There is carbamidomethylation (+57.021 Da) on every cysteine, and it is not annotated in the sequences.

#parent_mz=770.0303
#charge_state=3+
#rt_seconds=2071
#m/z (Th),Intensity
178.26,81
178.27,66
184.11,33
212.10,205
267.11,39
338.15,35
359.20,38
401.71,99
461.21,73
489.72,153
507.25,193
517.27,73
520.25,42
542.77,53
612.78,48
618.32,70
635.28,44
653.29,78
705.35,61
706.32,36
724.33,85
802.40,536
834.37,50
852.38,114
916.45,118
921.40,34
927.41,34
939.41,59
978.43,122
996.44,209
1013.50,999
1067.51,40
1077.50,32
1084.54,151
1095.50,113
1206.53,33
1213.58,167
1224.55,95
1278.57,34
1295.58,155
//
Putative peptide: EHASIDAQSGVEAPNPSTSASPR
Probability: 0.99
Precursor error: -1.6 ppm | Matched intensity: 95% | Bonds covered: 16 of 22 | Protein match: NAD-dependent protein deacetylase (SIRT2, A0A0A0MVF2) | Position in protein: 348-370 | Stretches of unproven order: E1-H2, S4-D6, S19-A20, S21-R23
Ion assignments:
* 184.11 = PN-CO internal
* 212.10 = PN internal
* 267.11 = b2
* 338.15 = b3
* 359.20 = y3
* 401.71 = y8++
* 461.21 = b9-H2O++
* 489.72 = b10-H2O++
* 507.25 = y10++
* 517.27 = y5
* 520.25 = b5-H2O
* 542.77 = y11++
* 612.78 = b12++
* 618.32 = y6
* 635.28 = b6-H2O
* 653.29 = b6
* 705.35 = y7
* 706.32 = b7-H2O
* 724.33 = b7
* 802.40 = y8
* 834.37 = b8-H2O
* 852.38 = b8
* 916.45 = y9
* 921.40 = b9-H2O
* 939.41 = b9
* 978.43 = b10-H2O
* 996.44 = b10
* 1013.50 = y10
* 1067.51 = y11-NH3
* 1077.50 = b11-H2O
* 1084.54 = y11
* 1095.50 = b11
* 1206.53 = b12-H2O
* 1213.58 = y12
* 1224.55 = b12
* 1295.58 = b13

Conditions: Conditions of this sample: organism: Papio (baboon). Cleaved with trypsin. For these measurements the instrument was Orbitrap Fusion Lumos and fragmentation was done by HCD.